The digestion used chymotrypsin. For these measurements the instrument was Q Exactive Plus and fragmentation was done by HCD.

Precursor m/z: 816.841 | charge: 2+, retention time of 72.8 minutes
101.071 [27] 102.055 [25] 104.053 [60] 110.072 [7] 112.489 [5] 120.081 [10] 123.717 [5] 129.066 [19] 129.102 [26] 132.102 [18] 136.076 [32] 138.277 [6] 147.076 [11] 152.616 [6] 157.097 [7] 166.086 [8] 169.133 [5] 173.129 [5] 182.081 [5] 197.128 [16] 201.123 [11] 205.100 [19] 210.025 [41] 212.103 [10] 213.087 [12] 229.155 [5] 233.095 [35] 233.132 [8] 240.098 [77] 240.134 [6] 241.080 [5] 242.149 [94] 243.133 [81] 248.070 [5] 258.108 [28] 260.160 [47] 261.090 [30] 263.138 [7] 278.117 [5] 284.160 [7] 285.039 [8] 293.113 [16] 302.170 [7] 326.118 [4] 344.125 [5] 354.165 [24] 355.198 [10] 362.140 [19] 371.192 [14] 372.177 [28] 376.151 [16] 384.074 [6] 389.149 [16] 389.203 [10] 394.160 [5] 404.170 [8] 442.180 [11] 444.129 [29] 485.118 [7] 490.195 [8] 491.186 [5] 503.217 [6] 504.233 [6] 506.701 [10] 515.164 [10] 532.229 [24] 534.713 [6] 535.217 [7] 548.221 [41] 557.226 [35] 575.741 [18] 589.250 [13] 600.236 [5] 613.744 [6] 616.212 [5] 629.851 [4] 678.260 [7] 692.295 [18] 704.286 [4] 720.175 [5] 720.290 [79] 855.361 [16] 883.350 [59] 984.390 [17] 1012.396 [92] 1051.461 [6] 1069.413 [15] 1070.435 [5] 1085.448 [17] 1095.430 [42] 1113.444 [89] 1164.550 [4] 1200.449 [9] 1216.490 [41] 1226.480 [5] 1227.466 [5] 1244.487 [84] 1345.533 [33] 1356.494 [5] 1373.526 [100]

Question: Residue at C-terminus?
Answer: L/I, leucine or isoleucine.

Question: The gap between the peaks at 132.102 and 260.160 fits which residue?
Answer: Gap 128.058: glutamine (Q), residue mass 128.059.

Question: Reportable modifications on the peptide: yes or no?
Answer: Yes. On the peptide: carbamidomethylation on C3.

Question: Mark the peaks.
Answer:
- y1 +L, 132.102
- y2 +Q, 260.160
- y3 +E, 389.203
- b3 +RSC[Carbamidomethyl], 404.170
- b4 +Q, 532.229
- b5 +G, 589.250
- b6 +M, 720.290
- b7 +Y, 883.350
- b7++, 442.180
- b8 +E, 1012.396
- b8++, 506.701
- b9 +T, 1113.444
- b9++, 557.226
- b10 +M, 1244.487
- b11 +E, 1373.526
- y2-H2O, 242.149
- y2-NH3, 243.133
- y3-H2O, 371.192
- y3-NH3, 372.177
- y4-NH3, 503.217
- b9-H2O, 1095.430
- b9-H2O++, 548.221
- b10-H2O, 1226.480
- b10-NH3, 1227.466
- b10-H2O++, 613.744
- b11-NH3, 1356.494
- b11-H2O++, 678.260
- a4, 504.233
- a6, 692.295
- a7, 855.361
- a9, 1085.448
- a10, 1216.490
- a11, 1345.533
- internal TM-CO, 205.100
- internal TM, 233.095
- internal EQ-H2O, 240.098
- internal SC[Carbamidomethyl], 248.070
- internal EQ, 258.108
- internal ME, 261.090
- internal YE, 293.113
- internal ETM-H2O, 344.125
- internal ETM, 362.140
- internal YET-H2O, 376.151
- internal MEQ, 389.149
- internal YET, 394.160
- internal TMEQ, 490.195
- imm Q, 101.071
- imm E, 102.055
- imm M, 104.053
- imm Y, 136.076

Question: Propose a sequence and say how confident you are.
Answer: RSC[Carbamidomethyl]QGMYETMEQL
Estimated confidence: 99%

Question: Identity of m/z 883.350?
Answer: The peak at m/z 883.350 is the ion b7, which here means the first 7 residues (RSCQGMY), charge 1+.